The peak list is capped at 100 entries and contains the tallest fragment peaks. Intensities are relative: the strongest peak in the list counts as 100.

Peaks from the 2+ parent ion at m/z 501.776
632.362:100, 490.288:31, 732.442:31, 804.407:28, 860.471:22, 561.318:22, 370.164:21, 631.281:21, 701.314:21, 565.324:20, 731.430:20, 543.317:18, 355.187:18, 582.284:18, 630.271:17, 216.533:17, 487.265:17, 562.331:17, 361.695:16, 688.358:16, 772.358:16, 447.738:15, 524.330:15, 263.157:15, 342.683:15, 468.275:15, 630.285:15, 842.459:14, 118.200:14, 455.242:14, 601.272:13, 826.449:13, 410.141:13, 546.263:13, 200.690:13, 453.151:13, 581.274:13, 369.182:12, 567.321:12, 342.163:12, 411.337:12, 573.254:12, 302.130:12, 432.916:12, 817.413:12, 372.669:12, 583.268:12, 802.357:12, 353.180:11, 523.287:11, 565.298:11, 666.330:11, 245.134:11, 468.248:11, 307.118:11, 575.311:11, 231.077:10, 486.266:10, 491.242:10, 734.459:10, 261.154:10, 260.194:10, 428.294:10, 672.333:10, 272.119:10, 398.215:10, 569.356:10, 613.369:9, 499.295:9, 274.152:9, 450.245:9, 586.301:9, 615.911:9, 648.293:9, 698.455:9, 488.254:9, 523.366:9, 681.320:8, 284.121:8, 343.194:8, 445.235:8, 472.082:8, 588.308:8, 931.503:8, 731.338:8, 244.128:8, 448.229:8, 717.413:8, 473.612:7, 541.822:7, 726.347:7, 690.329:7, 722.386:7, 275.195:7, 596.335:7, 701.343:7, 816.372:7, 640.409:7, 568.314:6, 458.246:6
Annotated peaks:
y2 260.194
y4 490.288
y5 561.318
y6 632.362
y7 731.430
y8 860.471
y9 931.503
y5-H2O 543.317
y8-H2O 842.459
b4-H2O 353.180
a3 244.128
First choice: AAEVAATEIK - secure
Mods: none
Formula: C43H75N11O16
Theoretical neutral mass: 1001.5393 Da

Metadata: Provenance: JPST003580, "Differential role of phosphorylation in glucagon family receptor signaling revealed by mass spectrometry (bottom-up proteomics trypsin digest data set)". Organism: Homo sapiens. The peptides result from digestion with trypsin.